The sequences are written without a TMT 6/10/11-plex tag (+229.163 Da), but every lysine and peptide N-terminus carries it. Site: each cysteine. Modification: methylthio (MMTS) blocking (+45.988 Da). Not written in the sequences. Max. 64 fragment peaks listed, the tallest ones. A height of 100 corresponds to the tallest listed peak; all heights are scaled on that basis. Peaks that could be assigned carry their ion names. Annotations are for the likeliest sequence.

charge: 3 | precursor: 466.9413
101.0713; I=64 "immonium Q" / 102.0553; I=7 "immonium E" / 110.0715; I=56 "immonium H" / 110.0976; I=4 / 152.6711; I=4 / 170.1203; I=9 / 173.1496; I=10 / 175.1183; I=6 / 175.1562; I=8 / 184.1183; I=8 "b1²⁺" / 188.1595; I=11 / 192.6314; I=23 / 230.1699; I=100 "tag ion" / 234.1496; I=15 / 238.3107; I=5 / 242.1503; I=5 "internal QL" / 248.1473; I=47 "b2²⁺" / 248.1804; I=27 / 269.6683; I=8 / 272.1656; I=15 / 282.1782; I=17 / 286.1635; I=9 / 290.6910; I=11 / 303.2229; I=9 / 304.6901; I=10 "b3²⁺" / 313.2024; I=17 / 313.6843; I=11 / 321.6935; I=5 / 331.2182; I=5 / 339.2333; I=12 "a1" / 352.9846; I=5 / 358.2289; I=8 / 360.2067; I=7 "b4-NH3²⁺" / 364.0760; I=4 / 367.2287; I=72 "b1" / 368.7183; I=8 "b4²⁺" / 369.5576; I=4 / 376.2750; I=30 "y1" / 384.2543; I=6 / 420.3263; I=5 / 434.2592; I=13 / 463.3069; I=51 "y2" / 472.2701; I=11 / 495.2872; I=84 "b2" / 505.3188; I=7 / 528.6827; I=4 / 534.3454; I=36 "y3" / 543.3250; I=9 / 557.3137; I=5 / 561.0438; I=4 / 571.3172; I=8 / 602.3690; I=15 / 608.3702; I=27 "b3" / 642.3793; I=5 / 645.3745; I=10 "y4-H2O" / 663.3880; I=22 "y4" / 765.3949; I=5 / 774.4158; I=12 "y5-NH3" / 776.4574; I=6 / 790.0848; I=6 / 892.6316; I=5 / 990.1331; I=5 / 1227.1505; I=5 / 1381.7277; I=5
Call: HQLQEASK
Match confidence: very high, 99%
Other possibilities: n/a
Precursor mass error: -0.8 ppm
Bonds covered: 7 of 7
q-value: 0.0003
Organism: Oryctolagus cuniculus
Order not fixed by the main ion series: none

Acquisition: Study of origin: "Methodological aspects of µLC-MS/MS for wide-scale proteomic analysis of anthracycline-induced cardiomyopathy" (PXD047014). Organism(s): Oryctolagus cuniculus. Sample conditions: strain: New Zealand White; material: left ventricular myocardium; tmt channels: daunorubicin-treated and saline control, 3 animals each. Digestion of the proteins employed trypsin. Acquired on Q Exactive with HCD.